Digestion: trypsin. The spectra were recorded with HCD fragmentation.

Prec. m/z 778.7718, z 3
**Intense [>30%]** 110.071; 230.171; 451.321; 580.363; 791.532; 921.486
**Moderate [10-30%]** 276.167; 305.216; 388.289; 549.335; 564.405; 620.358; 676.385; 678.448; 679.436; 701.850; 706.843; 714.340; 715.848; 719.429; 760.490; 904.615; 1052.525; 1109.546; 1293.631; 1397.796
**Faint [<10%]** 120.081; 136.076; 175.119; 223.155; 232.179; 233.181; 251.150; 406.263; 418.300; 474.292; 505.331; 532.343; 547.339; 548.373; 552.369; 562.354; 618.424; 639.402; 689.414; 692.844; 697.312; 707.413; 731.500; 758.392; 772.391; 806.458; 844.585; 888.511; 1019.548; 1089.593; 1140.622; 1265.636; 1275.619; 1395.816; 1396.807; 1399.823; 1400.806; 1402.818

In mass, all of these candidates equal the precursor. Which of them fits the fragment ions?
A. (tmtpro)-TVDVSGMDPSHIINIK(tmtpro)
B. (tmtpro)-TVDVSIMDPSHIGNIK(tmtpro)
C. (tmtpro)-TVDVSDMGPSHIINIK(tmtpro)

(tmtpro)-TVDVSDMGPSHIINIK(tmtpro), listed as C. b and y ions matched: 14 for A, 8 for B and 17 for C.

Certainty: confident, 99%
Interpreted peaks:
451.321	y1
564.405	y2
678.448	y3
791.532	y4
904.615	y5
707.413	y10^2
406.263	b1
505.331	b2
620.358	b3
719.429	b4
806.458	b5
921.486	b6
1052.525	b7
1109.546	b8
1293.631	b10
715.848	b11^2
772.391	b12^2
1395.816	y10-H2O
1275.619	b10-H2O
706.843	b11-H2O^2
1265.636	a10
223.155	internal HI-CO
251.150	internal HI
110.071	Imm-H
305.216	whole tag
1396.807	y10-H2O M+1